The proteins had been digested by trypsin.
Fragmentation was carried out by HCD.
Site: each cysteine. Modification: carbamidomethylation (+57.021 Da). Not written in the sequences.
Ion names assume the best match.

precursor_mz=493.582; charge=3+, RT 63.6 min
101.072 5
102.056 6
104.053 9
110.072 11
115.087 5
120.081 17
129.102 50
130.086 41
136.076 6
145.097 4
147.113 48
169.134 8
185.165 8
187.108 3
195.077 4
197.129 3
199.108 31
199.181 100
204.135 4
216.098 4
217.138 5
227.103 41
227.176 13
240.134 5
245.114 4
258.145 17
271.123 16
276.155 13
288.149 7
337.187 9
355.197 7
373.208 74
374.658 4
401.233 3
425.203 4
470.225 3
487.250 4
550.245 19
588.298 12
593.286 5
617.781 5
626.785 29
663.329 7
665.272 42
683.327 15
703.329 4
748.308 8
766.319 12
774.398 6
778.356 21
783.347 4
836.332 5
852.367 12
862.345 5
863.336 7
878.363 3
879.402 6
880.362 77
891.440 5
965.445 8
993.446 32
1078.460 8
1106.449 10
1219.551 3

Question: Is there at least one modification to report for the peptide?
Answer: None.

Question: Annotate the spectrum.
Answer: 102.056 -> immonium E, 104.053 -> immonium M, 120.081 -> immonium F, 129.102 -> y1-H2O, 130.086 -> y1-NH3, 147.113 -> y1, 187.108 -> y3²⁺, 199.108 -> internal-PE-CO, 199.181 -> a2, 216.098 -> internal-TN, 227.103 -> internal-PE, 227.176 -> b2, 258.145 -> y2-H2O, 276.155 -> y2, 288.149 -> internal-MR, 355.197 -> y3-H2O, 373.208 -> y3, 401.233 -> internal-IMR, 470.225 -> y4-NH3, 487.250 -> y4, 550.245 -> internal-MRFD, 588.298 -> y5, 593.286 -> b10-H2O²⁺, 617.781 -> y10-H2O²⁺, 626.785 -> y10²⁺, 683.327 -> y11²⁺, 703.329 -> y6, 891.440 -> b7

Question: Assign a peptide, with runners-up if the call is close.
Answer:
* LIMRFDDTNPEK [confident]

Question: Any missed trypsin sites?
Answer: Yes, 1: after R4.

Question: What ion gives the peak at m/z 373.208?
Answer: m/z: 373.208 | Ion: y3 | Description: the last 3 residues (PEK), charge 1+

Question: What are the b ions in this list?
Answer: b2 and b7.